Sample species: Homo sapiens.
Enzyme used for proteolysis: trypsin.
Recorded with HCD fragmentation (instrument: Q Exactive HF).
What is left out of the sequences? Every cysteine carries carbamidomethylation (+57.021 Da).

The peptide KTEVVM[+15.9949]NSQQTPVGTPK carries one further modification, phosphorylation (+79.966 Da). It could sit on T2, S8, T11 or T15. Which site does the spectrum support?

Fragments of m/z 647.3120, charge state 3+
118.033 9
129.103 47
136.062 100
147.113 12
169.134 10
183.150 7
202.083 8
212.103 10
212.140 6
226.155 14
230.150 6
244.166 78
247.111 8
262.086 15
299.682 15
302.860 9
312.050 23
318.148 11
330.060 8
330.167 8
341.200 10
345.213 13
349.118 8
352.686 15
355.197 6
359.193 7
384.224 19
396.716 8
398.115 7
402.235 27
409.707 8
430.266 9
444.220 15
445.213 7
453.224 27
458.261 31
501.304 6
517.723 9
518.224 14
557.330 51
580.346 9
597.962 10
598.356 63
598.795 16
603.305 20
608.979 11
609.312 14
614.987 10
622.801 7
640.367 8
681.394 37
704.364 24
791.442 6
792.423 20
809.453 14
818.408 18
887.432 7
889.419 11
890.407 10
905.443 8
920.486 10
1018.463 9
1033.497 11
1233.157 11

Modification at T11 explains b(8)++ at 453.224, b(8) at 905.443 and b(9) at 1033.497; modification at S8 does not. y(6)++ at 299.682, y(4) at 402.235 and y(6) at 598.356 can be explained by T11 but not by T15. Ion(s) b(8)++ at 453.224, b(4) at 458.261 and b(5) at 557.330: match for T11, no match for T2. KTEVVM[+15.9949]NSQQT[+79.9663]PVGTPK, modified at T11.

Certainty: very high, 99%
Peak assignments: 244.166 y(2), 598.356 y(6), 557.330 b(5), 129.103 y(1)-H2O, 681.394 y(7)-H3PO4, 458.261 b(4), 402.235 y(4), 453.224 b(8)++, 704.364 b(6), 384.224 y(4)-H2O, 818.408 b(7), 352.686 b(6)++, 262.086 int(M[+15.9949]N), 299.682 y(6)++, 444.220 b(8)-H2O++, 809.453 y(8)-H3PO4, 226.155 y(2)-H2O, 345.213 y(3), 147.113 y(1), 889.419 y(8)-H2O, 1033.497 b(9), 890.407 y(8)-NH3, 341.200 y(7)-H3PO4++, 1018.463 y(9)-NH3, 430.266 a(4), 580.346 y(6)-H2O, 905.443 b(8), 349.118 int(M[+15.9949]NS), 330.167 int(TEV), 640.367 b(6)-CH4SO, 247.111 int(VM[+15.9949]), 409.707 b(7)++, 202.083 int(NS), 359.193 b(3), 445.213 y(8)-H2O++, 887.432 b(8)-H2O, 622.801 b(11)-H3PO4++, 501.304 y(5), 230.150 b(2), 355.197 int(PVGT), 212.140 b(2)-H2O